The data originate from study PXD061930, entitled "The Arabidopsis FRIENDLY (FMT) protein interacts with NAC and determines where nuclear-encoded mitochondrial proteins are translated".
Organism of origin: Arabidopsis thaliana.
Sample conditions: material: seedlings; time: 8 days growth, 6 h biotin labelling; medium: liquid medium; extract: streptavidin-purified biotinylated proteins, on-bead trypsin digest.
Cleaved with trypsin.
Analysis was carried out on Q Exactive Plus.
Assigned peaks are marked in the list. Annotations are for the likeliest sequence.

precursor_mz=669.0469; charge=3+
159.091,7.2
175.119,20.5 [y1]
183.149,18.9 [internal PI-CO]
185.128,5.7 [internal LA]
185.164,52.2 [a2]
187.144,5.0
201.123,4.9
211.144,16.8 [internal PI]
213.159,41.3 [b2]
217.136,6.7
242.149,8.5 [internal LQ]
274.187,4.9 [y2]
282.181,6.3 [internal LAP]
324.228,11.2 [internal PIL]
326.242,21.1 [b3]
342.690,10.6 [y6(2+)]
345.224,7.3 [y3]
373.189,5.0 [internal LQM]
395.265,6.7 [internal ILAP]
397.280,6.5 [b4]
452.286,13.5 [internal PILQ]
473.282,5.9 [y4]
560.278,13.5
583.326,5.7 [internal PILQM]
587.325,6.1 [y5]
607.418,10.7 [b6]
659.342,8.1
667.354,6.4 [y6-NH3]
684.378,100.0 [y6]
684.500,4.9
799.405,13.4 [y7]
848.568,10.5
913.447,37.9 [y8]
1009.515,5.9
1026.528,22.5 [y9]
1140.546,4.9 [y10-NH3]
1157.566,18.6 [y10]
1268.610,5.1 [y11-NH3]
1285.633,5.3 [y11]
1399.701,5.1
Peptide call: VILAPILQMLNDPNQAVR [0.99]
Modified residues: none
Elemental formula: C89H153N25O25S
Monoisotopic mass: 2004.1190 Da
Mass error: -0.1 ppm
Matched intensity: 87%
Cleavages seen: 15 of 17
Observed mass: 2004.119 Da
Order taken from the database: V1-I2, P5-I6